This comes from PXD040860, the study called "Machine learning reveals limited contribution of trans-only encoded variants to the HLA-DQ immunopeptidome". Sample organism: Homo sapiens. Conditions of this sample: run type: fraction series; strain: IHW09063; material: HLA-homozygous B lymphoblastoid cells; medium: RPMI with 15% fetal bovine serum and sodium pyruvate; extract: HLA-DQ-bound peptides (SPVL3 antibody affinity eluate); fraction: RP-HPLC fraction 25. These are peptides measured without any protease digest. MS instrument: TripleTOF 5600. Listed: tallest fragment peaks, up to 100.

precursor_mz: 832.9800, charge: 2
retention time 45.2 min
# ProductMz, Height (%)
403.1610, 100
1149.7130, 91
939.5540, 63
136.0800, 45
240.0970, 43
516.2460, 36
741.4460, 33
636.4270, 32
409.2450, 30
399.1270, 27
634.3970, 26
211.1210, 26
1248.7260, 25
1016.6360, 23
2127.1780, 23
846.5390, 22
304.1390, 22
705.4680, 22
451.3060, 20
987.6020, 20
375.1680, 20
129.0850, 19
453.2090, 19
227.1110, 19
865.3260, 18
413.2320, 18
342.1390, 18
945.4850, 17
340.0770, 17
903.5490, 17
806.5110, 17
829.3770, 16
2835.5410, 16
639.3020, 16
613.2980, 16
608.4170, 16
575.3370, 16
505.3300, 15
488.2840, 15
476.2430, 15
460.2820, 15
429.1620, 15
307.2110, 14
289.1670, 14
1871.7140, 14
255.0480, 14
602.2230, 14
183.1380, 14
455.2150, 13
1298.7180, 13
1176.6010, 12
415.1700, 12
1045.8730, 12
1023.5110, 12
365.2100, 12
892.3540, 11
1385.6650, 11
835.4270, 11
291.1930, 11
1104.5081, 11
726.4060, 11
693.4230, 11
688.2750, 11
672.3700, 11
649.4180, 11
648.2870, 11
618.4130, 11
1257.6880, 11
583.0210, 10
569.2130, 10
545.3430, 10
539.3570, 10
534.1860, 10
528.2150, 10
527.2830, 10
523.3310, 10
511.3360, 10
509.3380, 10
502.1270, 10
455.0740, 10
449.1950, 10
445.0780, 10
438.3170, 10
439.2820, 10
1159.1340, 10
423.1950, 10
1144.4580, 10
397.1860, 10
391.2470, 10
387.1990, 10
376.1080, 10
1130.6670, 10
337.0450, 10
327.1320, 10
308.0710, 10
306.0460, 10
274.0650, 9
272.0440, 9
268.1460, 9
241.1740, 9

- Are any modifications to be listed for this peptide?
  Yes, this peptide has cyclisation to pyroglutamate on the N-terminus.

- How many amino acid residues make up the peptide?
  Peptide length = 15 residues.

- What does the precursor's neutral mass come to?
  (m/z − 1.00728) × 2 = 1663.945 Da.

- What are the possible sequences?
  - [Gln->pyro-Glu]-QQYLPLPTPKVIGID | strong, 90%

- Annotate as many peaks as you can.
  {"b2": 240.0970, "y3": 304.1390, "a3": 375.1680, "b3": 403.1610, "internal PLPT": 409.2450, "y8-NH3^2": 413.2320, "b4": 516.2460, "internal PTPKV": 523.3310, "b10^2": 575.3370, "internal PKVIGI": 608.4170, "b5": 613.2980, "internal PLPTPK": 634.3970, "b12-H2O^2": 672.3700, "b6": 726.4060, "y7": 741.4460, "y9": 939.5540, "y11": 1149.7130, "b11": 1248.7260}

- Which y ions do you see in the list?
  y3, y7, y9 and y11.

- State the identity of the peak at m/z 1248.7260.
  The ion b11 gives the peak at m/z 1248.7260; it corresponds to the first 11 residues (QQYLPLPTPKV), charge 1+.